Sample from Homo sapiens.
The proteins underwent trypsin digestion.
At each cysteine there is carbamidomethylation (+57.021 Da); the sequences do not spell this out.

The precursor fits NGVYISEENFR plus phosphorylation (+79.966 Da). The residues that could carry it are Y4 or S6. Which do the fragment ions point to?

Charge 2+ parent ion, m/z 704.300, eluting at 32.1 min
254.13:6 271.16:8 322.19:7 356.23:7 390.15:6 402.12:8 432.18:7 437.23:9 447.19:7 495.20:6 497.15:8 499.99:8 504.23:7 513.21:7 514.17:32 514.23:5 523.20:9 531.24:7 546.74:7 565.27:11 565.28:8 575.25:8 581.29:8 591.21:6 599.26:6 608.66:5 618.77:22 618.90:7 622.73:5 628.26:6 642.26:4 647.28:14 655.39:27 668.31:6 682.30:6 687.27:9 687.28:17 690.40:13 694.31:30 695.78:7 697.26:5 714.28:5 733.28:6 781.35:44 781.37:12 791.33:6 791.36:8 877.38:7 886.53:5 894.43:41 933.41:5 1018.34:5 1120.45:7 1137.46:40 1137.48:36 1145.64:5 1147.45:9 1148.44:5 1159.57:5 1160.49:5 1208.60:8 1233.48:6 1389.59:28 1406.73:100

Localized to Y4: NGVY(ph)ISEENFR. A fit to b4 at 514.17, y6 at 781.35 and y7 at 894.43 is obtained with Y4 and not with S6.

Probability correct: 99%
Assignments: y2 (322.19), b4 (514.17), y4 (565.27), y9++ (618.77), y10++ (647.28), y5 (694.31), parent-NH3++ (695.78), b6-NH3 (697.26), b6 (714.28), y6 (781.35), y7 (894.43), y8-NH3 (1120.45), y8 (1137.46), b10 (1233.48)